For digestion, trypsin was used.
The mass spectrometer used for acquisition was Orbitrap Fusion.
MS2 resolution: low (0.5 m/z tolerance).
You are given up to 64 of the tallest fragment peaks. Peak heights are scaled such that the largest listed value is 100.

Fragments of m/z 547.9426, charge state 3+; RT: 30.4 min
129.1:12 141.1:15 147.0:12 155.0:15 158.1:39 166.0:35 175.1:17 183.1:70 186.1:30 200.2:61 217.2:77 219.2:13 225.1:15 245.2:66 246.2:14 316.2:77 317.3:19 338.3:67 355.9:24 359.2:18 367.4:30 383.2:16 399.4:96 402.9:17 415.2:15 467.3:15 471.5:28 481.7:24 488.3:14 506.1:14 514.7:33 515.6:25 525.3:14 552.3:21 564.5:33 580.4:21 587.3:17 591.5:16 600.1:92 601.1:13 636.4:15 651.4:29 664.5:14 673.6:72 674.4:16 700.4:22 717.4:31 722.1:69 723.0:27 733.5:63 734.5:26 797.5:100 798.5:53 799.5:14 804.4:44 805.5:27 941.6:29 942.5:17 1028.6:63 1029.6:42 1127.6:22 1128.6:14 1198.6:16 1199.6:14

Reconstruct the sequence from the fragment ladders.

For the precursor at m/z 547.9426 in charge state 3+, the neutral mass is 1640.806 Da.

From the C-terminus, the y series, with water plus one proton (19.018) as its origin:
y1 175.1: +156.1 = R
y2 338.3: +163.2 = Y
y3 467.3: +129.0 = E
y4 580.4: +113.1 = L/I
y5 717.4: +137.0 = H
y6 804.4: +87.0 = S
y7 941.6: +137.2 = H
y8 1028.6: +87.0 = S
y9 1127.6: +99.0 = V
y10 1198.6: +71.0 = A
End of the y ladder to MH+: 443.2 = a stretch of undetermined residues

That gives [gap 443.2]AVSHSHLEYR; these steps do not settle the rest. Read L as L or I.

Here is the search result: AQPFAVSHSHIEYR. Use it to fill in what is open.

- AQPF: calculated 443.217, observed 443.2
Peptide mass: 1640.806 Da (calculated).

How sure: 99%
Identified fragments:
y1 175.1
y2 338.3
y3 467.3
y4 580.4
y5 717.4
y5^2 359.2
y6 804.4
y6^2 402.9
y7 941.6
y7^2 471.5
y8 1028.6
y8^2 514.7
y9 1127.6
y9^2 564.5
y10 1198.6
y10^2 600.1
y11^2 673.6
y12^2 722.1
y12^3 481.7
b2 200.2
y5-NH3 700.4
y11-H2O^2 664.5
b2-NH3 183.1
y6+i 805.5
y7+i 942.5
y8+i 1029.6
y9+i 1128.6
y10+i 1199.6